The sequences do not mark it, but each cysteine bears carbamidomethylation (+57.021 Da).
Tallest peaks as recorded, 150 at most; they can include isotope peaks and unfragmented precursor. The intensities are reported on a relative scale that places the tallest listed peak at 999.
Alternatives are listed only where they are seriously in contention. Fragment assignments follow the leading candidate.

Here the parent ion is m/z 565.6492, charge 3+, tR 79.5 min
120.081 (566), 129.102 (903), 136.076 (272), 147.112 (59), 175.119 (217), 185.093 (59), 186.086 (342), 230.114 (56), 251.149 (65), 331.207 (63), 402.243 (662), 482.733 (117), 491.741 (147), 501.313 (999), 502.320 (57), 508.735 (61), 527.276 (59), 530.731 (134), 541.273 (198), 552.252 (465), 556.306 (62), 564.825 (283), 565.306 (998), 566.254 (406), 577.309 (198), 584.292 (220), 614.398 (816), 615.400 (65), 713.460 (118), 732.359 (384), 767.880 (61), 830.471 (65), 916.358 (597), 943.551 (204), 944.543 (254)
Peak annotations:
- 501.31: y5
- 614.40: y6
- 402.24: y4
- 120.08: imm. F
- 584.29: b5
- 175.12: y1
- 943.55: y9
- 541.27: b10++
- 491.74: b9++
- 713.46: y7
- 482.73: b9-H2O++
- 615.40: y6 13C
- 331.21: y3
- 502.32: y5 13C
Peptide matches:
#1 FGKNHPAETVIVAGVR: 99%
Formula: C76H123N23O21; Calculated mass: 1693.9264 Da; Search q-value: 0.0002; Protein: Quinolinate synthase (nadA, A5VZW1); Organism: Pseudomonas putida; Neutral mass: 1693.926 Da

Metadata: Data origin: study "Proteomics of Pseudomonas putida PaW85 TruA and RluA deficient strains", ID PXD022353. Origin (species): Pseudomonas putida KT2440. Protease: trypsin. Acquired on LTQ Orbitrap XL.